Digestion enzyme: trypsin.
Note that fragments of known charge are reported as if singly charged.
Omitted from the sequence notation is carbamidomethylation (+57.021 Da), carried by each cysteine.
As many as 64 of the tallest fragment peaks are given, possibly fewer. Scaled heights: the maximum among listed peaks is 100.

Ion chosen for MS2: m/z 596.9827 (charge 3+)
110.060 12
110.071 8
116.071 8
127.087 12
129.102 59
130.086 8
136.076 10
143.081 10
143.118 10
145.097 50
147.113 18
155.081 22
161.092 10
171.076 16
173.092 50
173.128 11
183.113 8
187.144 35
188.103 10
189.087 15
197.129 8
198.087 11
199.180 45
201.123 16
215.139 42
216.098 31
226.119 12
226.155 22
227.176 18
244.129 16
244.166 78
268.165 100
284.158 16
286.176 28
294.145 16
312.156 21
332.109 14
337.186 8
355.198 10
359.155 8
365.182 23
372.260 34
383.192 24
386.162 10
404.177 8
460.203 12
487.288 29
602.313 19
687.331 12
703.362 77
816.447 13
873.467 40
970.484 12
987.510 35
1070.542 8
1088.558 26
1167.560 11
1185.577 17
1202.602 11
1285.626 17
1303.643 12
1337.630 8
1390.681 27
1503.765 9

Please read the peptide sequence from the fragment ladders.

The precursor m/z of 596.9827 at charge 3+ translates to a neutral mass of 1787.926 Da.

Reading from the C-terminal end, the y series starts at water plus a proton (19.018):
y1 147.113: +128.095 = K
y2 244.166: +97.053 = P
y3 372.260: +128.094 = K
y4 487.288: +115.028 = D
y5 602.313: +115.025 = D
y6 703.362: +101.049 = T
y7 816.447: +113.085 = L/I
y8 873.467: +57.020 = G
y9 987.510: +114.043 = N
y10 1088.558: +101.048 = T
y11 1202.602: +114.044 = N
y12 1303.643: +101.041 = T
y13 1390.681: +87.038 = S
y14 1503.765: +113.084 = L/I
Subtracting the last y ion from MH+: 285.17 = an unassigned stretch

b series, reading in from the N-terminus, initial value a proton (1.007):
b2 173.092: +172.085 = possibly A + T
b3 286.176: +113.084 = L/I

That gives [172.085]LLSTNTNGLTDDKPK; these steps do not settle the rest. Each L may be isoleucine.

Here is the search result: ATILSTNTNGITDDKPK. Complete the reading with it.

172.085 = AT (calculated 172.085)
The whole peptide comes to 1787.927 Da, against 1787.926 measured.

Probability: 99%
Fragment matches: y1-H2O 129.102; y1-NH3 130.086; a2 145.097; y1 147.113; b2-H2O 155.081; internal-ST-CO 161.092; internal-ST-H2O 171.076; b2 173.092; internal-LS-CO 173.128; internal-LS-H2O 183.113; internal-TI-CO 187.144; internal-TN-CO 188.103; internal-ST 189.087; internal-TI-H2O 197.129; internal-TN-H2O 198.087; internal-IL-CO 199.180; internal-LS 201.123; internal-TI 215.139; internal-TN 216.098; y2-H2O 226.155; internal-IL 227.176; internal-DK 244.129; y2 244.166; b3-H2O 268.165; b3 286.176; internal-TDD 332.109; internal-DDK 359.155; y3 372.260; internal-STNT 404.177; internal-TDDK 460.203; y4 487.288; y5 602.313; y13-NH3++ 687.331; y6 703.362; y7 816.447; y8 873.467; y9-NH3 970.484; y9 987.510; y10-H2O 1070.542; y10 1088.558; y11-NH3 1185.577; y11 1202.602; b13-NH3 1285.626; y12 1303.643; y13 1390.681; y14 1503.765